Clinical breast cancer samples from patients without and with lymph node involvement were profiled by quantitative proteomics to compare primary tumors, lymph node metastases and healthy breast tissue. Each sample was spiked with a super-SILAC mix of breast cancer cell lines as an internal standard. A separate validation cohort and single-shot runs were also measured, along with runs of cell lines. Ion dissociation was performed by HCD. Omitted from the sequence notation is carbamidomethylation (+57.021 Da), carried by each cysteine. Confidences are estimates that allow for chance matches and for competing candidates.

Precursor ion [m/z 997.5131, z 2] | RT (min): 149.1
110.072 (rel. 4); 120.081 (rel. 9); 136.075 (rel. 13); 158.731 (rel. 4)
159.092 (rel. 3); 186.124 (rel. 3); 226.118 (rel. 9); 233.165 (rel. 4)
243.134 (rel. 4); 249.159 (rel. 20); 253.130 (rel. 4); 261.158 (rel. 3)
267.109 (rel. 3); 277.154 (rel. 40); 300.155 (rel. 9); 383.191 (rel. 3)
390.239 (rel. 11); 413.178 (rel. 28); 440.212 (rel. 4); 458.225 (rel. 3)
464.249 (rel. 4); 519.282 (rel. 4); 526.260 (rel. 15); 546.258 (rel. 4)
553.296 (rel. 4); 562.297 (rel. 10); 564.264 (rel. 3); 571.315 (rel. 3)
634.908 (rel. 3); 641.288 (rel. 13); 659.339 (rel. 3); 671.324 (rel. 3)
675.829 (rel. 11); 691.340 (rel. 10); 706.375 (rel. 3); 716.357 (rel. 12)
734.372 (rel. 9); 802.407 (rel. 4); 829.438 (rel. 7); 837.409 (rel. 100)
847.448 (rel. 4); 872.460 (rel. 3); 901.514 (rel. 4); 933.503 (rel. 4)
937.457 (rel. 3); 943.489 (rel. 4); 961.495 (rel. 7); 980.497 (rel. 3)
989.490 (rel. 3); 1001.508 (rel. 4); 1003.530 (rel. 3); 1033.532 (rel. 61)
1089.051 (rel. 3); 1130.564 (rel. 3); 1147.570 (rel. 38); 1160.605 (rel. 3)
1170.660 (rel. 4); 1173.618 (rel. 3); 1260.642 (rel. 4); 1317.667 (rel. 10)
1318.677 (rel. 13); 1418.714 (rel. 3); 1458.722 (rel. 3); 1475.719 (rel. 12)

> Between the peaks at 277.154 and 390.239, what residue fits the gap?
Gap: 113.085 | Match: leucine or isoleucine (L/I) | Residue mass: 113.084

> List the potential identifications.
1. LYLEGTGINPVPVDLHEQ, probability 0.99

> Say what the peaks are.
837.409 y7, 1033.532 y9, 277.154 b2, 1147.570 y10, 413.178 y3, 249.159 a2, 526.260 y4, 641.288 y5, 136.075 immonium Y, 1318.677 y12 isotope, 716.357 b7-H2O, 390.239 b3, 691.340 internal-PVDLHE, 562.297 internal-PVDLH, 1317.667 y12, 734.372 b7, 300.155 internal-LEG, 829.438 b8-H2O, 961.495 b9, 847.448 b8, 243.134 internal-LE, 110.072 immonium H, 519.282 b4, 1260.642 y11, 933.503 a9, 943.489 b9-H2O, 1418.714 y13, 1130.564 y10-NH3, 659.339 y12++, 267.109 internal-HE, 1458.722 y14-NH3, 706.375 a7

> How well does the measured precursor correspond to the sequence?
With a calculated m/z of 997.5151, the error comes to -2.0 ppm.

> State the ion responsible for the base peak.
Peak at m/z 837.409, assigned y7: the last 7 residues (PVDLHEQ), charge 1+.

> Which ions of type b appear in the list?
b2, b3, b4, b7, b8 and b9.